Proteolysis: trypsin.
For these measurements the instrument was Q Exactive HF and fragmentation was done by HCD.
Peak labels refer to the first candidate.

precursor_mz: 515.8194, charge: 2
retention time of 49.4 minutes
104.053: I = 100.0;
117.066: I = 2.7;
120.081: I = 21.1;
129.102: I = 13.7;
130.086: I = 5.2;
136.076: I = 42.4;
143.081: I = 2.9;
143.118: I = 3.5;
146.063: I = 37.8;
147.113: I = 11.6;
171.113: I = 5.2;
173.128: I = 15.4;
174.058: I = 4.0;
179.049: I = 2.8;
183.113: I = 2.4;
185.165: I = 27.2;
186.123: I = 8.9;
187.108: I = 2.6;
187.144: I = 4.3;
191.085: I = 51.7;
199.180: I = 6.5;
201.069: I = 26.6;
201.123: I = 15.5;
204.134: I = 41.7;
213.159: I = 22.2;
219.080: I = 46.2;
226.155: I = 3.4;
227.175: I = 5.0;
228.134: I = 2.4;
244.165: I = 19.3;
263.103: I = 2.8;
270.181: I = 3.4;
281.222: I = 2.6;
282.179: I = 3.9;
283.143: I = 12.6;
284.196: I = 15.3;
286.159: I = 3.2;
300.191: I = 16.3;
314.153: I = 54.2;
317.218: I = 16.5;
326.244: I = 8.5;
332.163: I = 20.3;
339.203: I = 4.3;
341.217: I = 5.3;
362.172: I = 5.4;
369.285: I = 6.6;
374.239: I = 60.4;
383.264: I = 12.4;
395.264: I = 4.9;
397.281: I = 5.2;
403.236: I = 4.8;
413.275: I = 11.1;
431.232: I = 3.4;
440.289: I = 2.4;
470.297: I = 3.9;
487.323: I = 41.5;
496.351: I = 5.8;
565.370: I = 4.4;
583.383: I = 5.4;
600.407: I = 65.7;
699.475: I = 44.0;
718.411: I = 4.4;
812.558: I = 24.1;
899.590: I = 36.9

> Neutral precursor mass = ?
Taking the proton mass 1.00728 off the m/z and then multiplying by 2 gives 1029.624 Da.

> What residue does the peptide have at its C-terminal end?
K (lysine).

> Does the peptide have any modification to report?
No modification to report.

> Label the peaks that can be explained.
104.053 -> imm. M, 129.102 -> y1-18, 130.086 -> y1-17, 143.118 -> internal IG-28, 147.113 -> y1, 171.113 -> internal IG, 173.128 -> internal SL-28, 183.113 -> internal SL-18, 185.165 -> internal LV-28, 186.123 -> y2-18, 187.108 -> y2-17, 191.085 -> a2, 199.180 -> internal LI-28, 201.069 -> b2-18, 201.123 -> internal SL, 204.134 -> y2, 213.159 -> internal LV, 219.080 -> b2, 227.175 -> internal LI, 228.134 -> internal GLG, 244.165 -> y5^2, 284.196 -> internal LIG, 300.191 -> y3-17, 314.153 -> b3-18, 317.218 -> y3, 326.244 -> internal LVL, 332.163 -> b3, 341.217 -> internal IGLG, 374.239 -> y4, 383.264 -> internal VLIG, 397.281 -> internal LIGL, 403.236 -> a4, 413.275 -> internal SLVL, 431.232 -> b4, 470.297 -> y5-17, 487.323 -> y5, 583.383 -> y6-17, 600.407 -> y6, 699.475 -> y7, 812.558 -> y8, 899.590 -> y9

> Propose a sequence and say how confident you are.
MSLVLIGLGK
ID confidence: 99%

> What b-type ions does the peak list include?
b2, b3 and b4.

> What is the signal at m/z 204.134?
m/z 204.134 = y2; the last 2 residues (GK), charge 1+.